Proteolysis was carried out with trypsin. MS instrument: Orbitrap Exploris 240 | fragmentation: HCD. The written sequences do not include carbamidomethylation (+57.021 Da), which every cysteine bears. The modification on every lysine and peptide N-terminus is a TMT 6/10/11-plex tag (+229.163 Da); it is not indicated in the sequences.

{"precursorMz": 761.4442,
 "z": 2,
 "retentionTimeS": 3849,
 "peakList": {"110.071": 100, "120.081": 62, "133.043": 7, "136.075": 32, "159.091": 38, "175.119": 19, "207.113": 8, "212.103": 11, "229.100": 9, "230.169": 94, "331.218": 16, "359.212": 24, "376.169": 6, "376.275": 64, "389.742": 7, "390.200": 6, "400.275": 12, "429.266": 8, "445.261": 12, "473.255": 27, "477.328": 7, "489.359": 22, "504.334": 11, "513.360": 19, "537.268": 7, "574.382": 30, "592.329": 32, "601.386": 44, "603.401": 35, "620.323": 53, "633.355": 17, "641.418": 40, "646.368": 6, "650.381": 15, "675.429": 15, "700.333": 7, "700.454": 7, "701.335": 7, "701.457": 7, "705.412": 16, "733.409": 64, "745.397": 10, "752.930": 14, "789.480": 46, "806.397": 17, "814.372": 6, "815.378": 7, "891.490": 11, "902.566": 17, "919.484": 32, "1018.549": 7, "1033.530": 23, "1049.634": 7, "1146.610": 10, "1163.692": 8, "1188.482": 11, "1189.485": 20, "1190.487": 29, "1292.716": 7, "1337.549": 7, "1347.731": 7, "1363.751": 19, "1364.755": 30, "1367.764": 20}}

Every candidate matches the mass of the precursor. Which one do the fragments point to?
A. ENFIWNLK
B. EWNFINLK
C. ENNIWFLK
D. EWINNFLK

A, peptide ENFIWNLK. Looking at matched b and y ions, we get 13 for A, 9 for B, 8 for C and 6 for D.

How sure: secure, 99%
Assigned peaks: 120.081: F immonium | 159.091: W immonium | 230.169: cleaved tag | 331.218: a1 | 359.212: b1 | 376.275: y1 | 445.261: a2 | 473.255: b2 | 489.359: y2 | 592.329: a3 | 603.401: y3 | 620.323: b3 | 705.412: a4 | 733.409: b4 | 752.930: p-NH3++ | 789.480: y4 | 891.490: a5 | 902.566: y5 | 919.484: b5 | 1033.530: b6 | 1049.634: y6 | 1146.610: b7